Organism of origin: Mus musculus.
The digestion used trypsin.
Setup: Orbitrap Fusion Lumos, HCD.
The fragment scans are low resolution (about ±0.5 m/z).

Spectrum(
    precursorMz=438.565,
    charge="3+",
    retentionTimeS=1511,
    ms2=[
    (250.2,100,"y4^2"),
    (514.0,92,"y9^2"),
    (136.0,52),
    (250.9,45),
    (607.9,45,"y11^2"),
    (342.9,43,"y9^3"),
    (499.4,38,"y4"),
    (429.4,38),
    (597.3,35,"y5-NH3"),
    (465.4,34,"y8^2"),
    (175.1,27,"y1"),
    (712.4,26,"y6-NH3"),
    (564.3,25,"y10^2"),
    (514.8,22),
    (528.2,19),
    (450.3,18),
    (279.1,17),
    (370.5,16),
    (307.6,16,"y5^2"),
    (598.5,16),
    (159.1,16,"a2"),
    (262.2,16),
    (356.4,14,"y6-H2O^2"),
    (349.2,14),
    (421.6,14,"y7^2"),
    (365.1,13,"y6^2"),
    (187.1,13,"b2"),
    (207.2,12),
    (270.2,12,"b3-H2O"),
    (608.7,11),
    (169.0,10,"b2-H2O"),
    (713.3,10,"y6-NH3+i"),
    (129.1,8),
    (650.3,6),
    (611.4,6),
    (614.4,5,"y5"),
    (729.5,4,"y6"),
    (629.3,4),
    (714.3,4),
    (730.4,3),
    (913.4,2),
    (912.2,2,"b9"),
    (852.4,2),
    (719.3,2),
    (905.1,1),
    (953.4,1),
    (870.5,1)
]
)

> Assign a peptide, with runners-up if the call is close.
VSTPSLDDPARR (secure, 99%)

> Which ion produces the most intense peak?
Assignment for m/z 250.2: y4^2, i.e. the last 4 residues (PARR), charge 2+.